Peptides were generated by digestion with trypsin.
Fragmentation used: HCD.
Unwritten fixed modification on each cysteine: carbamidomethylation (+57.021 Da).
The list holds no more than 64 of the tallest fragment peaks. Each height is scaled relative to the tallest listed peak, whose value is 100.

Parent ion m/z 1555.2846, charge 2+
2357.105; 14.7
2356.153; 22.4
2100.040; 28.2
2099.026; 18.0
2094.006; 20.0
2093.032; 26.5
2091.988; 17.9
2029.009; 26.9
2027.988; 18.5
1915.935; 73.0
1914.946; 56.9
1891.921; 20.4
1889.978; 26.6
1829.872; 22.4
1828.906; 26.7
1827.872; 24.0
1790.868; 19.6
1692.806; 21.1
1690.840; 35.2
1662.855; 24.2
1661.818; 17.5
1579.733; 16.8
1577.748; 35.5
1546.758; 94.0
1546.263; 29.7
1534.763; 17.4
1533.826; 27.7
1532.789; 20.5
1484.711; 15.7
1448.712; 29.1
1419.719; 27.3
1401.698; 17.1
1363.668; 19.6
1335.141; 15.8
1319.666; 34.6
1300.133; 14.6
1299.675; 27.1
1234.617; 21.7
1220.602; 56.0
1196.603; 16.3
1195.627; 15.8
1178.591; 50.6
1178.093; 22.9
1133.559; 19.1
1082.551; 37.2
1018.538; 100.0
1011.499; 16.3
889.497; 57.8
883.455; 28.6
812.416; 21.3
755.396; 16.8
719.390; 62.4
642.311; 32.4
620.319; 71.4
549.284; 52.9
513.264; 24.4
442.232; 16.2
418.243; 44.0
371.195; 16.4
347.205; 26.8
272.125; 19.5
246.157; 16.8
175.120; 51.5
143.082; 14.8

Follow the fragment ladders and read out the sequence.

The precursor sits at m/z 1555.2846 with charge 2+, so the neutral mass is 3108.555 Da.

Stepping through the y ions from the C-terminus, beginning from water plus a proton (19.018):
y1 175.120: +156.102 = R
y2 246.157: +71.037 = A
y3 347.205: +101.048 = T
y4 418.243: +71.038 = A
y5 549.284: +131.041 = M
y6 620.319: +71.035 = A
y7 719.390: +99.071 = V
y9 889.497: +170.107 = possibly A + V, or G + L/I (order not shown)
y10 1018.538: +129.041 = E
y11 1133.559: +115.021 = D
y12 1220.602: +87.043 = S
y13 1319.666: +99.064 = V
y14 1448.712: +129.046 = E
y15 1577.748: +129.036 = E
y16 1690.840: +113.092 = L/I
y18 1914.946: +224.106 = possibly H + S (order not shown)
From the last y ion to the whole peptide (MH+): 1194.62 = unidentified residues

b ions in order from the N-terminus, measured from a proton (1.007):
b2 143.082: +142.075 = maybe A + A
b3 272.125: +129.043 = E
b5 442.232: +170.107 = possibly A + V, or G + L/I (order not shown)
b6 513.264: +71.032 = A
b7 642.311: +129.047 = E
b8 755.396: +113.085 = L/I
b9 812.416: +57.020 = G
b10 883.455: +71.039 = A
b11 1011.499: +128.044 = Q
b12 1082.551: +71.052 = A
b13 1195.627: +113.076 = L/I
b15 1419.719: +224.092 = possibly H + S (order not shown)
b16 1532.789: +113.070 = L/I

Reading, N- to C-terminus: {142.075}E{170.107}AELGAQAL{224.092}LEEVSDE{170.107}VAMATAR (unresolved stretches are given as masses). Any L could be I.

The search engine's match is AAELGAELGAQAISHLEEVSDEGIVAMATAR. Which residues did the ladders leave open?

142.075 Da is AA, whose residues add up to 142.074.
170.107 Da is LG, whose residues add up to 170.106.
224.092 Da is SH, whose residues add up to 224.091.
170.107 Da is GI, whose residues add up to 170.106.
The peptide's calculated mass is 3108.540 Da.

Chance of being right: 0.99
Annotated peaks: 143.082 = b2, 175.120 = y1, 246.157 = y2, 272.125 = b3, 347.205 = y3, 371.195 = int AELG, 418.243 = y4, 442.232 = b5, 513.264 = b6, 549.284 = y5, 620.319 = y6, 642.311 = b7, 719.390 = y7, 755.396 = b8, 812.416 = b9, 883.455 = b10, 889.497 = y9, 1011.499 = b11, 1018.538 = y10, 1082.551 = b12, 1133.559 = y11, 1178.093 = y23++, 1178.591 = y23++ isotope, 1195.627 = b13, 1220.602 = y12, 1234.617 = y24++, 1319.666 = y13, 1401.698 = b15-H2O, 1419.719 = b15, 1448.712 = y14, 1532.789 = b16, 1546.263 = precursor-H2O++, 1546.758 = precursor-NH3++, 1577.748 = y15, 1690.840 = y16, 1827.872 = y17, 1889.978 = b19, 1914.946 = y18, 1915.935 = y18 isotope, 2027.988 = y19, 2099.026 = y20, 2100.040 = y20 isotope